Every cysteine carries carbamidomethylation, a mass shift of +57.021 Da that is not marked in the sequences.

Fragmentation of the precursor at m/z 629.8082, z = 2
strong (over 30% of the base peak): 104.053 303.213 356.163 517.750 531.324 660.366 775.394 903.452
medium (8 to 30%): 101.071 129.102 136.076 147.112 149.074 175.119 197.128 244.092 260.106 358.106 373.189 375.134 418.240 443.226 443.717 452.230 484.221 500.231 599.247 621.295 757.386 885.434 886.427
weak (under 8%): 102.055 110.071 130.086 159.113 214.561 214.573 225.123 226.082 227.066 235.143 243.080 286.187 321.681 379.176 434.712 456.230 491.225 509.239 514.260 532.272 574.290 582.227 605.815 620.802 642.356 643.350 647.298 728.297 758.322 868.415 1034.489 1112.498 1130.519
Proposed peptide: (-17.03)-QLMQDELDRK
How sure: confident
Molecular formula: C52H87N15O19S | Precursor error: -0.4 ppm | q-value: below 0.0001 | Protein's organism: Mus musculus | Measured neutral mass: 1257.602 Da
Fragment matches: 101.071 is imm Q; 102.055 is imm E; 104.053 is imm M; 129.102 is y1-H2O; 130.086 is y1-NH3; 147.112 is y1; 197.128 is a2; 225.123 is b2; 244.092 is int QD; 260.106 is int MQ; 286.187 is y2-NH3; 303.213 is y2; 321.681 is y5-H2O^2+; 356.163 is b3; 373.189 is int LMQ; 375.134 is int MQD; 418.240 is y3; 443.226 is y7-H2O^2+; 443.717 is y7-NH3^2+; 452.230 is y7^2+; 456.230 is a4; 484.221 is b4; 509.239 is y8-NH3^2+; 514.260 is int ELDR; 517.750 is y8^2+; 531.324 is y4; 574.290 is y9^2+; 582.227 is b5-NH3; 599.247 is b5; 620.802 is prec-H2O^2+; 621.295 is prec-NH3^2+; 642.356 is y5-H2O; 660.366 is y5; 728.297 is b6; 757.386 is y6-H2O; 775.394 is y6; 885.434 is y7-H2O; 886.427 is y7-NH3; 903.452 is y7; 1034.489 is y8; 1112.498 is b9

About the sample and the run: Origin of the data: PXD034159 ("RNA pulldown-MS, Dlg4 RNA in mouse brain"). Taxon: Mus musculus. Experimental condition: material: brain lysate; extract: RNA pulldown eluate (biotin elution). Proteins were proteolysed with trypsin. Measurements were performed with Q Exactive HF as the instrument.